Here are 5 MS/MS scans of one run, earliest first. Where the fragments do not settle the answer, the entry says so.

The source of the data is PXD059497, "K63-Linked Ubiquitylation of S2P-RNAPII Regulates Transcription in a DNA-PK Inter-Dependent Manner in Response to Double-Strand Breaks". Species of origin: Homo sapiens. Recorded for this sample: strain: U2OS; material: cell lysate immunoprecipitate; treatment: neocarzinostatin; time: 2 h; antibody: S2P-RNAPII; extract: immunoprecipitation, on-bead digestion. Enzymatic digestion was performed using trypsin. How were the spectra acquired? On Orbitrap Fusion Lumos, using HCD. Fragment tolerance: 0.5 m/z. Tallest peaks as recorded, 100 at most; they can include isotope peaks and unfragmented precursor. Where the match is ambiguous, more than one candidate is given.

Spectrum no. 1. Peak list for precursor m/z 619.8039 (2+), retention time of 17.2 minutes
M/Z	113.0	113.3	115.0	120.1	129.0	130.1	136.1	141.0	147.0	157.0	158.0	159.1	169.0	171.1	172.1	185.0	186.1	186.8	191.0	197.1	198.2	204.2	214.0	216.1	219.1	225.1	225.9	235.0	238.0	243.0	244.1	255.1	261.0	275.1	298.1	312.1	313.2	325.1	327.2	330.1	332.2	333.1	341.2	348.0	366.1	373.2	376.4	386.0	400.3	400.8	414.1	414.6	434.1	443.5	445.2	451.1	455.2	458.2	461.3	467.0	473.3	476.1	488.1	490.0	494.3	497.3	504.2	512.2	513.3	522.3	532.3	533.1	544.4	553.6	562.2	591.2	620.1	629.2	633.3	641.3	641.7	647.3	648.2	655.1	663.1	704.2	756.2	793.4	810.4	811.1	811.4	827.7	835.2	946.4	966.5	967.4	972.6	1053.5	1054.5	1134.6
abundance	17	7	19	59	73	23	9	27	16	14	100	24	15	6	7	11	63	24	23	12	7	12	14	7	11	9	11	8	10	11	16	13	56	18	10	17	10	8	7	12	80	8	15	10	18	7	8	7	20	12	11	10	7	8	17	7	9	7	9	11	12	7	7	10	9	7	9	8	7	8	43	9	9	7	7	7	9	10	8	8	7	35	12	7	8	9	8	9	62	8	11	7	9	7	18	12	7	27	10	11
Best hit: no peptide assigned
Measured neutral mass: 1237.593 Da

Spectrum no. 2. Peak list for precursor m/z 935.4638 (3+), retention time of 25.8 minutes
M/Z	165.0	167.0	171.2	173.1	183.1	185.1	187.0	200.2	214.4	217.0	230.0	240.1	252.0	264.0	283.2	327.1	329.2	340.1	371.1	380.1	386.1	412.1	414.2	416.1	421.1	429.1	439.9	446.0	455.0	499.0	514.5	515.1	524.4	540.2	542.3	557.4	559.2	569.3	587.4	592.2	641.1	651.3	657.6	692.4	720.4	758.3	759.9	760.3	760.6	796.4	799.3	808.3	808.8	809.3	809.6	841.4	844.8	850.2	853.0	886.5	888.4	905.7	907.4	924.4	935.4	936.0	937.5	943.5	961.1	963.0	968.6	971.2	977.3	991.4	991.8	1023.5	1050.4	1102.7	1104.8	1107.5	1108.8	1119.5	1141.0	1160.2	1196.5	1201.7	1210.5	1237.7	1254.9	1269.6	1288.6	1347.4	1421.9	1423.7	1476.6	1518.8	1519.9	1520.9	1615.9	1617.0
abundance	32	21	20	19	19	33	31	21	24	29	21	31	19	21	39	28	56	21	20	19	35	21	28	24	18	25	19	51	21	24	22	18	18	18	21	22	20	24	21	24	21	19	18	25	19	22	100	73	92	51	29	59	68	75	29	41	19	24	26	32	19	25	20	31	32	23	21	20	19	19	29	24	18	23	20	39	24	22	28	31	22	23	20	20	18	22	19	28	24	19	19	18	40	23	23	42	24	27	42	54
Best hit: TDGGDALSEQSGAPPPSTLVQGPQGKPGR
Match probability: 0.90
Precursor mass error: -1.5 ppm | Measured neutral mass: 2803.370 Da | Order not fixed by the main ion series: T1-D2, G3-D5, A6-A13, P16-S17, T18-L19, G22-K26, P27-R29
Peak identities: 217.0 b2, 329.2 y3, 446.0 b5, 692.4 b15++, 759.9 y15++, 796.4 y8, 808.8 y16++, 924.4 y9, 1023.5 y10, 1237.7 y12, 1421.9 y14, 1518.8 y15, 1519.9 y15 13C, 1615.9 y16

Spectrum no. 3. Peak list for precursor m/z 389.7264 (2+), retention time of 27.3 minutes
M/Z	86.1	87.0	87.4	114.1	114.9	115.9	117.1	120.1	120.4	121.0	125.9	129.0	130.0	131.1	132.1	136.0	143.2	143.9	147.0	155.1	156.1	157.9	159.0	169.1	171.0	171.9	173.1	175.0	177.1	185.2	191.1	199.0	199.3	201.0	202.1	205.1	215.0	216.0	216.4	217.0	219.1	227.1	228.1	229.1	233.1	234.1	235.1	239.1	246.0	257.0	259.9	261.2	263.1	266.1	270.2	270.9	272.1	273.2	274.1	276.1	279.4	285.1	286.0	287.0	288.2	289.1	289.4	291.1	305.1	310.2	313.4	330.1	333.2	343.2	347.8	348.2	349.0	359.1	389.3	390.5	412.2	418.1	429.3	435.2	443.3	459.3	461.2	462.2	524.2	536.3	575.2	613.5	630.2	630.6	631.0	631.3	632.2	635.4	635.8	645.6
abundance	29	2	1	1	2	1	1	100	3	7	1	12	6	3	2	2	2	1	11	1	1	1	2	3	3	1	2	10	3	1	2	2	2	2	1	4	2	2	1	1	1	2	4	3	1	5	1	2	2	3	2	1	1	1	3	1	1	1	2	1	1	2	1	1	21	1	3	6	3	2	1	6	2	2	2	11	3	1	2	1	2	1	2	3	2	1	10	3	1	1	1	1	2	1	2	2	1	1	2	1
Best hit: FGLLGGSK
Match probability: 0.95
Precursor mass error: -0.3 ppm | Measured neutral mass: 777.438 Da | Order not fixed by the main ion series: none
Peak identities: 86.1 imm L/I, 129.0 y1-H2O, 147.0 y1, 175.0 y4++, 177.1 a2, 205.1 b2, 234.1 y2, 291.1 y3, 330.1 y4-H2O, 348.2 y4, 443.3 y5-H2O, 461.2 y5, 462.2 y5 13C, 631.3 y7, 632.2 y7 13C

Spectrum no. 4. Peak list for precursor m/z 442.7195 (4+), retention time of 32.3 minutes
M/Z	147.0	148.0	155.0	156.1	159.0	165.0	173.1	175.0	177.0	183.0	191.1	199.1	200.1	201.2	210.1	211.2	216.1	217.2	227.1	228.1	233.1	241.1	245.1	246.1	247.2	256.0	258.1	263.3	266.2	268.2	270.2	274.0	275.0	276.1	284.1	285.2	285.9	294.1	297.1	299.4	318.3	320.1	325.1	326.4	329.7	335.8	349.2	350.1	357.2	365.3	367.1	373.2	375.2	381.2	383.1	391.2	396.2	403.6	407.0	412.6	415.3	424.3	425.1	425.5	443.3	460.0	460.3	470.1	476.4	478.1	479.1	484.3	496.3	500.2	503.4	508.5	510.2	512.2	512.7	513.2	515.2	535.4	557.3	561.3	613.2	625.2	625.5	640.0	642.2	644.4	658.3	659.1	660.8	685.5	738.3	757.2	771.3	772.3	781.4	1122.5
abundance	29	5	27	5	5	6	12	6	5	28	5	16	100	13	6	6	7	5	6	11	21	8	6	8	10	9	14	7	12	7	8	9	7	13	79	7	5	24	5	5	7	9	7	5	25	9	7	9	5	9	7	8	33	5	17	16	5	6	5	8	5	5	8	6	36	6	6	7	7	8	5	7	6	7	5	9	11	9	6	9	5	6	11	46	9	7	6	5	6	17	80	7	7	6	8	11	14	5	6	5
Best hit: LLKEYGFC[Carbamidomethyl]IMDNHK
Match probability: 0.95
Precursor mass error: +0.3 ppm | Measured neutral mass: 1766.849 Da | Order not fixed by the main ion series: K3-E4, G6-C8, M10-D11
Peak identities: 147.0 y1, 199.1 a2, 200.1 y3++, 227.1 b2, 284.1 y2, 484.3 b4, 561.3 y9++, 644.4 y5, 757.2 y6, 771.3 y12++

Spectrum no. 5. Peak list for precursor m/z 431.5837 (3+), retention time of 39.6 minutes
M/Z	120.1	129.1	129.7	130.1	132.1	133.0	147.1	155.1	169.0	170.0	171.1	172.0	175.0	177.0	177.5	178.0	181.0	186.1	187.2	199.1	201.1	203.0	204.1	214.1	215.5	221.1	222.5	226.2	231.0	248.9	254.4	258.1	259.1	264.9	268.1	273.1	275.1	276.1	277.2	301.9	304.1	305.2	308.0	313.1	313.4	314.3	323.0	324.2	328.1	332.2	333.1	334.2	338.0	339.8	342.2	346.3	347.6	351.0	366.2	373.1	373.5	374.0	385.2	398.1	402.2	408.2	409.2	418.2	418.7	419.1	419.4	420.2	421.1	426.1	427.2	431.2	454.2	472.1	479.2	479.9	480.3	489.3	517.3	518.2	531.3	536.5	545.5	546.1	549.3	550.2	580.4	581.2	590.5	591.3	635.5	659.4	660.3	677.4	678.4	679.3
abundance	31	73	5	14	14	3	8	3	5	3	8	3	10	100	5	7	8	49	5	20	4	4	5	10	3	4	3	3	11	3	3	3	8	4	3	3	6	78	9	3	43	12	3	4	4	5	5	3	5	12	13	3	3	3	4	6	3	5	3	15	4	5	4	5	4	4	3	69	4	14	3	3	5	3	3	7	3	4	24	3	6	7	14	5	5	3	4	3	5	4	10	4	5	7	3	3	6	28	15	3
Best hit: no reliable match
Measured neutral mass: 1291.729 Da